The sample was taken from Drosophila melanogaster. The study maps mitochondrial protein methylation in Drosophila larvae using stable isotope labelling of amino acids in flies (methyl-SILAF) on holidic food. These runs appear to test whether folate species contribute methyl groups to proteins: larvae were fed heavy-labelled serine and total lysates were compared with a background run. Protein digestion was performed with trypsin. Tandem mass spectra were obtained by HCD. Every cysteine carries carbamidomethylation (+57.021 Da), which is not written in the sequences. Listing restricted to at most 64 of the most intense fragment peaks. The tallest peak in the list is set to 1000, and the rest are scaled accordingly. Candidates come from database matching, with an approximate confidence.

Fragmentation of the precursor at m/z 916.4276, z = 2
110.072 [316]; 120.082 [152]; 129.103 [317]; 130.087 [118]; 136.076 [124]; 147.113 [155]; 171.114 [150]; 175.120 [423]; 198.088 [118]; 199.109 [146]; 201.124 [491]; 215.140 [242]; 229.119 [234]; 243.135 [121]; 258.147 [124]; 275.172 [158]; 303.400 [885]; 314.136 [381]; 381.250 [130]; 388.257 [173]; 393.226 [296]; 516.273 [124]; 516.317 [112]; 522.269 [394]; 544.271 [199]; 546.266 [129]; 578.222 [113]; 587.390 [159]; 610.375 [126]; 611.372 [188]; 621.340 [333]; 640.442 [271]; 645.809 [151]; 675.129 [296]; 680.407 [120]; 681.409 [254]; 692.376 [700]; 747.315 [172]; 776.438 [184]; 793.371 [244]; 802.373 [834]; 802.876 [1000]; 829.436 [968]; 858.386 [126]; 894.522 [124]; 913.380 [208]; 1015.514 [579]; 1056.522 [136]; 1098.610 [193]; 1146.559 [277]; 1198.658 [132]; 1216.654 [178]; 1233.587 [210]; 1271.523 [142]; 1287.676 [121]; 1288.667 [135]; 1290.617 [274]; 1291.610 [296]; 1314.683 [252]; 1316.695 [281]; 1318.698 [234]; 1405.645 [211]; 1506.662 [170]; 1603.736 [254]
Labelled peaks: 175.12: y1+, 393.23: y3+, 522.27: y4+, 621.34: y5+, 692.38: y6+, 829.44: y7+, 1015.51: y8+, 1146.56: y9+, 1233.59: y10+, 1290.62: y11+, 645.81: y11++, 1405.65: y12+, 1603.74: y14+, 802.37: y14++, 229.12: b2+, 793.37: y14-H2O++, 858.39: y15-NH3++, 201.12: a2+, 171.11: internal-AV, 199.11: internal-PT, 314.14: internal-PTD, 110.07: imm. H, 120.08: imm. F, 802.88: y14++ M+1, 1291.61: y11+ M+1
Putative peptide: VEPTDGSMWHAVEFAR, very strong, 99%
Elemental formula: C81H118N22O25S
Calculated monoisotopic mass: 1830.8359 Da
Error: +2.6 ppm
Intensity explained: 56%
Cleavages seen: 12 of 15
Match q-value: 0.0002
Observed mass: 1830.841 Da
Order not fixed by the main ion series: V1-E2, P3-T4, F14-A15